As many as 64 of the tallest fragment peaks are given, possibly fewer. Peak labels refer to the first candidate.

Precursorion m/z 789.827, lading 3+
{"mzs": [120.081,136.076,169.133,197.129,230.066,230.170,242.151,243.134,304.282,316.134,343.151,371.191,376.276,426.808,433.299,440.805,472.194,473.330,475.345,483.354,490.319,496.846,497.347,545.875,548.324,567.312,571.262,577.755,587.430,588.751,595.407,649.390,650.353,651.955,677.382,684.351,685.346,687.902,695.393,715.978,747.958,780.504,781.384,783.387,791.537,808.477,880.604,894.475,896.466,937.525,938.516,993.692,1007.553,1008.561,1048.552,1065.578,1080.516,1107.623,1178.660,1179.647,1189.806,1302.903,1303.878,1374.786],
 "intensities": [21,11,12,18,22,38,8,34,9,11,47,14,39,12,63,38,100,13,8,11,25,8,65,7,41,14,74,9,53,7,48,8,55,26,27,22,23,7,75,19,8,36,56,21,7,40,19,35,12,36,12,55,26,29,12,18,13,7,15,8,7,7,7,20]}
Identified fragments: 376.28 y1 | 433.30 y2 | 548.32 y3 | 695.39 y4 | 808.48 y5 | 937.53 y6 | 1065.58 y7 | 1178.66 y8 | 1374.79 y10 | 687.90 y10++ | 587.43 b1 | 880.60 b4 | 440.81 b4++ | 993.69 b5 | 497.35 b5++ | 545.88 b6++ | 1189.81 b7 | 595.41 b7++ | 1302.90 b8 | 651.96 b8++ | 715.98 b9++ | 780.50 b10++ | 677.38 y4-H2O | 1048.55 y7-NH3 | 169.13 internal PV-CO | 197.13 internal PV | 242.15 internal LQ | 243.13 internal EI | 371.19 internal LQE | 567.31 internal PVLQE | 120.08 Imm-F | 230.17 tag ion
Putative IDs:
  (tmt)-K(tmt)PPVIPVLQEIFDGK(tmt) [confident, 99%]
PTMs: a TMT 6/10/11-plex tag on the N-terminus, a TMT 6/10/11-plex tag on K1 and a TMT 6/10/11-plex tag on K15
Monoisotopic mass: 2366.4546 Da
Backbone bonds with an ion: 12 of 14
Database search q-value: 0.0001
Measured neutral mass: 2366.459 Da

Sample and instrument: The sample is from Rattus norvegicus. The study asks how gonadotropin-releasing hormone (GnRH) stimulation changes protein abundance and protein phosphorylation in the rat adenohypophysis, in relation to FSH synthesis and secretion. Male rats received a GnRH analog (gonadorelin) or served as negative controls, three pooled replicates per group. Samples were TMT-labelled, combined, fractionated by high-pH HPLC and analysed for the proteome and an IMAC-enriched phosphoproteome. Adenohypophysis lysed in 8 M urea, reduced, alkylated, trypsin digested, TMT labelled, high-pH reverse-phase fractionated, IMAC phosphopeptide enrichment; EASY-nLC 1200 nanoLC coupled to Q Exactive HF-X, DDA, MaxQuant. Conditions of this sample: material: adenohypophysis; multiplexed conditions: negative control and GnRH (gonadorelin) treated. The protease here was trypsin. Fragmentation method: HCD.